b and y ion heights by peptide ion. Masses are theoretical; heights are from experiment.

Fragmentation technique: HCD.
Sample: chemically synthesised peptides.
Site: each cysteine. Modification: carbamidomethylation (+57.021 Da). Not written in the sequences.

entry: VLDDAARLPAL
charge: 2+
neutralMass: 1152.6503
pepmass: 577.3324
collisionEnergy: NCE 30
m/z (Th)|Relative|Ion
132.102|70|y1
203.139|30|y2
213.160|310|b2
300.192|200|y3
328.187|70|b3
371.198|20|b7(2+)
413.276|40|y4
413.743|20|y8(2+)
427.740|20|b8(2+)
443.214|30|b4
476.267|10|b9(2+)
511.785|20|b10(2+)
514.251|10|b5
527.798|20|y10(2+)
569.377|70|y5
640.414|200|y6
711.451|200|y7
741.389|90|b7
826.478|310|y8
854.473|160|b8
941.505|999|y9
1022.563|60|b10
1054.589|110|y10

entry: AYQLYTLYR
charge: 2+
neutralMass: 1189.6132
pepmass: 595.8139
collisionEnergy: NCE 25
m/z (Th)|Relative|Ion
175.119|80|y1
235.108|390|b2
338.182|190|y2
358.192|50|y5(2+)
363.166|719|b3
451.266|170|y3
476.250|200|b4
478.764|250|y7(2+)
552.314|500|y4
560.295|80|y8(2+)
639.314|40|b5
715.377|999|y5
740.361|20|b6
828.461|899|y6
956.520|539|y7

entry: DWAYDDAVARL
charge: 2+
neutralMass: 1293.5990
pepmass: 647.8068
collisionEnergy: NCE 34
m/z (Th)|Relative|Ion
132.102|34|y1
288.203|57|y2
302.114|907|b2
359.240|126|y3
373.151|241|b3
458.309|115|y4
529.346|402|y5
644.373|413|y6
759.400|574|y7
922.463|804|y8
993.500|999|y9

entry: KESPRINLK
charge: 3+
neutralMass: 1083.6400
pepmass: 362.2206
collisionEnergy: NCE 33
m/z (Th)|Relative|Ion
147.113|999|y1
260.197|266|y2
299.669|67|b5(2+)
322.216|44|y5(2+)
345.177|44|b3
370.742|355|y6(2+)
374.240|111|y3
413.233|155|b7(2+)
414.259|577|y7(2+)
442.230|44|b4
469.775|511|b8(2+)
478.780|755|y8(2+)
487.324|67|y4
643.425|67|y5
740.478|577|y6
825.458|200|b7

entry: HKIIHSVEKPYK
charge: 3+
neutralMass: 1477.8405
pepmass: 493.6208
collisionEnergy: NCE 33
m/z (Th)|Relative|Ion
147.113|280|y1
266.161|190|b2
310.176|90|y2
315.198|999|b5(2+)
358.714|310|b6(2+)
379.245|120|b3
382.221|20|y6(2+)
407.229|529|y3
408.248|150|b7(2+)
425.737|110|y7(2+)
472.769|140|b8(2+)
492.329|250|b4
535.324|160|y4
536.817|110|b9(2+)
550.809|70|y9(2+)
585.343|60|b10(2+)
607.351|180|y10(2+)
629.388|110|b5
664.366|210|y5
666.875|140|b11(2+)
671.398|250|y11(2+)
716.420|30|b6
763.435|210|y6
815.489|30|b7
850.467|500|y7
944.531|70|b8
987.526|60|y8
1072.626|30|b9
1100.610|20|y9

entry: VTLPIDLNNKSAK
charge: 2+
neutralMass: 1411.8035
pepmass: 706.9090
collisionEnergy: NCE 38
m/z (Th)|Relative|Ion
147.113|536|y1
201.123|894|b2
218.150|189|y2
305.182|242|y3
387.727|53|y7(2+)
411.260|116|b4
433.277|168|y4
501.783|84|y9(2+)
547.320|263|y5
550.309|778|y10(2+)
606.851|74|y11(2+)
661.363|410|y6
774.447|442|y7
889.474|999|y8
1002.558|431|y9
1099.611|936|y10
1212.695|53|y11

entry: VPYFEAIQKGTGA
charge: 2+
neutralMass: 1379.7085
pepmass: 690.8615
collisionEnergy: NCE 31
m/z (Th)|Relative|Ion
147.076|240|y2
197.128|899|b2
360.192|430|b3
433.241|859|y5
507.260|180|b4
561.299|579|y6
636.303|200|b5
641.327|999|y12(2+)
674.383|500|y7
707.340|160|b6
745.420|619|y8
874.463|549|y9
948.483|120|b8
1021.531|869|y10
1076.578|80|b9
1184.595|500|y11
1281.647|100|y12

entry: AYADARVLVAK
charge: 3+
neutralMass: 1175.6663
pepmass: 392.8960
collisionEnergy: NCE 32
m/z (Th)|Relative|Ion
147.113|779|y1
218.150|679|y2
235.108|280|b2
306.145|20|b3
317.218|100|y3
343.240|10|y6(2+)
378.758|999|y7(2+)
430.302|30|y4
436.272|120|y8(2+)
471.790|549|y9(2+)
529.371|30|y5
553.322|160|y10(2+)
685.472|10|y6
756.509|90|y7
871.536|90|y8
942.573|50|y9
959.531|60|b9

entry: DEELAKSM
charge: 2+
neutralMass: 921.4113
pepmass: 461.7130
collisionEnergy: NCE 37
m/z (Th)|Relative|Ion
150.058|300|y1
237.090|210|y2
245.077|999|b2
365.185|519|y3
374.119|280|b3
436.222|390|y4
487.203|40|b4
549.307|150|y5
678.349|110|y6
773.368|30|b7